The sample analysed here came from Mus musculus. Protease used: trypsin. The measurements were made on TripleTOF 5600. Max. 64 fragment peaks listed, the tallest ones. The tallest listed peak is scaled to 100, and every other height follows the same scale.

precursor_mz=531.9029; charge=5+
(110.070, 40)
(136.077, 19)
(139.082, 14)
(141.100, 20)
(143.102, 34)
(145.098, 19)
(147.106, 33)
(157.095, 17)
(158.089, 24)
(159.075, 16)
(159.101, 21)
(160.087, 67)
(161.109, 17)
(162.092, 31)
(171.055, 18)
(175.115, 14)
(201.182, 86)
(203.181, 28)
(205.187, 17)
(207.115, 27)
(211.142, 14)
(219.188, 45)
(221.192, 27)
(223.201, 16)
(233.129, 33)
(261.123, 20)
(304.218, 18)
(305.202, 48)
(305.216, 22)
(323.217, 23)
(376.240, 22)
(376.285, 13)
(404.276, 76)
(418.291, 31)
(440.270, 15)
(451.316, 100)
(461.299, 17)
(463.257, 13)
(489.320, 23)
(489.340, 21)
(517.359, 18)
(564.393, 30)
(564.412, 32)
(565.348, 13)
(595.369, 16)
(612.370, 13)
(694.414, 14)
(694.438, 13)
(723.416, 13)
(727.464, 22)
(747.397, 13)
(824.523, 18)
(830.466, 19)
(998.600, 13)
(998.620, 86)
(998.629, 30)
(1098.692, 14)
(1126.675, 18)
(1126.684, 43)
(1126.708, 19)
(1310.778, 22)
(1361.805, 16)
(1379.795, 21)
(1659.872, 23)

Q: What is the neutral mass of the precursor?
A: 2654.478 Da = 5 × (m/z − 1.00728).

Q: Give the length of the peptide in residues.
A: Its length is 18 residues.

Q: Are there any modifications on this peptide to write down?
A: Yes: an iTRAQ 8-plex tag on the N-terminus and an iTRAQ 8-plex tag on K18.

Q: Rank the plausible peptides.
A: (+304.21)-VIRPLDQPSSFDATPYIK(+304.21), 0.99

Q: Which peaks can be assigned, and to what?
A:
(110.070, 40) ?
(136.077, 19) imm. Y
(139.082, 14) ?
(141.100, 20) ?
(143.102, 34) ?
(145.098, 19) ?
(147.106, 33) ?
(157.095, 17) ?
(158.089, 24) ?
(159.075, 16) ?
(159.101, 21) ?
(160.087, 67) ?
(161.109, 17) ?
(162.092, 31) ?
(171.055, 18) ?
(175.115, 14) ?
(201.182, 86) ?
(203.181, 28) ?
(205.187, 17) ?
(207.115, 27) ?
(211.142, 14) ?
(219.188, 45) ?
(221.192, 27) ?
(223.201, 16) ?
(233.129, 33) ?
(261.123, 20) ?
(304.218, 18) ?
(305.202, 48) ?
(305.216, 22) ?
(323.217, 23) ?
(376.240, 22) ?
(376.285, 13) a_1
(404.276, 76) b_1
(418.291, 31) ?
(440.270, 15) ?
(451.316, 100) y_1
(461.299, 17) ?
(463.257, 13) ?
(489.320, 23) ?
(489.340, 21) ?
(517.359, 18) b_2
(564.393, 30) ?
(564.412, 32) y_2
(565.348, 13) ?
(595.369, 16) ?
(612.370, 13) b_8++
(694.414, 14) ?
(694.438, 13) ?
(723.416, 13) ?
(727.464, 22) y_3
(747.397, 13) ?
(824.523, 18) y_4
(830.466, 19) b_12++
(998.600, 13) ?
(998.620, 86) ?
(998.629, 30) b_6
(1098.692, 14) a_7
(1126.675, 18) ?
(1126.684, 43) b_7
(1126.708, 19) ?
(1310.778, 22) b_9
(1361.805, 16) ?
(1379.795, 21) b_10-H2O
(1659.872, 23) b_12

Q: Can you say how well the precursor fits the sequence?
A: -4.2 ppm, based on a calculated m/z of 531.9051.

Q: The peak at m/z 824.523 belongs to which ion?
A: Identity of m/z 824.523: y_4 - the last 4 residues (PYIK), charge 1+.

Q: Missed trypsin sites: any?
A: Count: 0.

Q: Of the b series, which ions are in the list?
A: b1, b2, b6, b7, b8, b9 and b12.